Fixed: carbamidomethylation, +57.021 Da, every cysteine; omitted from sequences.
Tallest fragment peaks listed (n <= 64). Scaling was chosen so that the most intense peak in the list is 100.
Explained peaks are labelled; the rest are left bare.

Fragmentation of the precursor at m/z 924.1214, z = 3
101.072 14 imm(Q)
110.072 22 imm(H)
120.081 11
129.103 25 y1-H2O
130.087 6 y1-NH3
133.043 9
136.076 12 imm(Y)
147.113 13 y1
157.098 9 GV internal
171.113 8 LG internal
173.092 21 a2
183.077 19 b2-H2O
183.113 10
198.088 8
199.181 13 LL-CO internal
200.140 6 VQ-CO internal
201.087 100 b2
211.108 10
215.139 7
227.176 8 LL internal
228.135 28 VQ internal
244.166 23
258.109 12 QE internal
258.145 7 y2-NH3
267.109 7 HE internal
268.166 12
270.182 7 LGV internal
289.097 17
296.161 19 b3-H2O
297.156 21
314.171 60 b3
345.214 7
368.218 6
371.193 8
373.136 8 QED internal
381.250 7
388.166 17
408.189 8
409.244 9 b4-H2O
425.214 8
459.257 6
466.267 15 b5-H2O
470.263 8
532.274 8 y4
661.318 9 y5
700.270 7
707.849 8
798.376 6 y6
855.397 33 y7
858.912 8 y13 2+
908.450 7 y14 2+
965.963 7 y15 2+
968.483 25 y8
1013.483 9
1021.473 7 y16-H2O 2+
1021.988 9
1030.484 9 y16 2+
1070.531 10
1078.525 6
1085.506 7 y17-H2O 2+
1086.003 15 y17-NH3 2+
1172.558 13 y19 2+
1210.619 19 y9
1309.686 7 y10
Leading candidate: EALLGVQEDVDEYVK(+114.04)LGHEEQQK
Assignment confidence: 99%
Mods: a diglycine remnant of ubiquitin on K15 | Taxon: Homo sapiens | Residues whose order the peaks leave open: E1-A2, G5-Q7, D11-Y13, E20-Q22

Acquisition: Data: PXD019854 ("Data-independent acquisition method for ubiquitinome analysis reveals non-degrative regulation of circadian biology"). Origin (species): Homo sapiens. Recorded for this sample: strain: U2OS; material: cells; treatment: MG132 (proteasome inhibitor); dose: 10 µM; time: 4 h; medium: DMEM with 10% fetal bovine serum; extract: diGly (K-ε-GG) antibody enrichment; fraction: pool P1. The digesting enzyme was trypsin. The peptide ions were fragmented by HCD; the mass spectrometer was Q Exactive.